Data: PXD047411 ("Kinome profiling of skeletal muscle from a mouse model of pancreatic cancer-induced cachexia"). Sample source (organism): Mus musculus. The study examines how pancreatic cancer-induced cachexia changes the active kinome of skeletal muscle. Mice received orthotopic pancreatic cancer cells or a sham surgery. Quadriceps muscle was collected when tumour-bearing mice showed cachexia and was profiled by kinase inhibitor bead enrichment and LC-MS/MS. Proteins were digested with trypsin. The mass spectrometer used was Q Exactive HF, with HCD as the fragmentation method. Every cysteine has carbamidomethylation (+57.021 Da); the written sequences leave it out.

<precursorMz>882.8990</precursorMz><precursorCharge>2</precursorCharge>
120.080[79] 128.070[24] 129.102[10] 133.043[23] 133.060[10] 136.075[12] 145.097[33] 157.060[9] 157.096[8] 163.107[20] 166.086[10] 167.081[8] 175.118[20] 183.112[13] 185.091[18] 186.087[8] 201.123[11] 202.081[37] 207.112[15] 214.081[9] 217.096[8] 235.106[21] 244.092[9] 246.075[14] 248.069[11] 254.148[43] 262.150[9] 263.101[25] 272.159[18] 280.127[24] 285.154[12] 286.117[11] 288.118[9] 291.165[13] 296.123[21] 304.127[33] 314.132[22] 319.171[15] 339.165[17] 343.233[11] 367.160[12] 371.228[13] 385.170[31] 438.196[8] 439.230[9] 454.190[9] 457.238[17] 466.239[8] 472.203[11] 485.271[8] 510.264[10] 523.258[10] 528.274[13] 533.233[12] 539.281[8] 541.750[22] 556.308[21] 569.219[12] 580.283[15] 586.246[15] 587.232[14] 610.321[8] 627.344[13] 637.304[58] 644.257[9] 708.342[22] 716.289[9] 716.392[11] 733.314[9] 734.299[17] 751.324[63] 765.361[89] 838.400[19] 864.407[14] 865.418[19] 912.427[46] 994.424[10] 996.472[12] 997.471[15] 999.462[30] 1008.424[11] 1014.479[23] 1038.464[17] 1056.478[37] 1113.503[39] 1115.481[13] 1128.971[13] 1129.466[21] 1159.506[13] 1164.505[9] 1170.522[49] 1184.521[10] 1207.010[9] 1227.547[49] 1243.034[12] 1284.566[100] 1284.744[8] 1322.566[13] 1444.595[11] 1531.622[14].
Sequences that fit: {"VTAVNAAGNSEPSEASNF": "99%"}
Mods: none; Calculated monoisotopic mass: 1763.7962 Da; Matched intensity: 30%; Backbone bonds with an ion: 11 of 17; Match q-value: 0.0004; From protein: Titin (Ttn, A2ASS6); Termini: one end was not made by the enzyme; Order not shown by the fragments: V1-T2, G8-E11, P12-E14
Fragment matches:
mz,ion
166.086,y(1)
280.127,y(2)
367.160,y(3)
438.196,y(4)
751.324,y(7)
201.123,b(2)
272.159,b(3)
371.228,b(4)
485.271,b(5)
556.308,b(6)
627.344,b(7)
1014.479,b(11)
263.101,y(2)-NH3
733.314,y(7)-H2O
734.299,y(7)-NH3
183.112,b(2)-H2O
254.148,b(3)-H2O
539.281,b(6)-NH3
610.321,b(7)-NH3
996.472,b(11)-H2O
343.233,a(4)
285.154,int. AVN
288.118,int. SEA
296.123,int. SEP-H2O
314.132,int. SEP
385.170,int. PSEA
472.203,int. PSEAS
586.246,int. PSEASN
120.080,immonium F
997.471,b(11)-H2O iso1